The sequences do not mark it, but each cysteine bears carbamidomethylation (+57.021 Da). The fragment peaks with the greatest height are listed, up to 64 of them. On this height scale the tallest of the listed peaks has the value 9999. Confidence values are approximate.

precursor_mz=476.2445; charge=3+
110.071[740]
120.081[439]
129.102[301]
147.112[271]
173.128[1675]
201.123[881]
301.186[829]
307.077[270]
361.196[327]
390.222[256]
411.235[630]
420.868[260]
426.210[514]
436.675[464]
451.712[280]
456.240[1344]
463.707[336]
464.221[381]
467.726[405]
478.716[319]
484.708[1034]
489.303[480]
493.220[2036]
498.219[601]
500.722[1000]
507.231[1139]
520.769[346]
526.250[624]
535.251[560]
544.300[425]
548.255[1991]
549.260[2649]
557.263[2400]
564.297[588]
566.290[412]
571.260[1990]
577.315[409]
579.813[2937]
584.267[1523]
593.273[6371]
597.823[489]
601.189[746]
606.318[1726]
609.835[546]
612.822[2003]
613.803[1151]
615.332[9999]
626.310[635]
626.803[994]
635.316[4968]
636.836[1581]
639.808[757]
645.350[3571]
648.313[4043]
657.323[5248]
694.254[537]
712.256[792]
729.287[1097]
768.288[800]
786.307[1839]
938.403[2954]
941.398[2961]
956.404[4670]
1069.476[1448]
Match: LSILGLTDFQPGK with a calcium ion in place of two protons (+37.947 Da) (unlocalised), probability 90%
Neutral mass: 1425.712 Da
Peak assignments:
y1: 147.11
y3: 301.19
y6: 729.29
y9++: 500.72
y10++: 557.26
y11++: 613.80
y12++: 657.32
b2: 201.12
y1-H2O: 129.10
y4-H2O: 411.24
y6-NH3: 712.26
y10-H2O++: 548.26
y12-H2O++: 648.31
a2: 173.13
immonium F: 120.08

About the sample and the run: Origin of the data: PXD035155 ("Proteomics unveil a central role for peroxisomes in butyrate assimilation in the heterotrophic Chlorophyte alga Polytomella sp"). In terms of species, the sample is from Polytomella sp. SAG 198.80. Peptides were generated by digestion with trypsin. The peptides were measured on Q Exactive HF.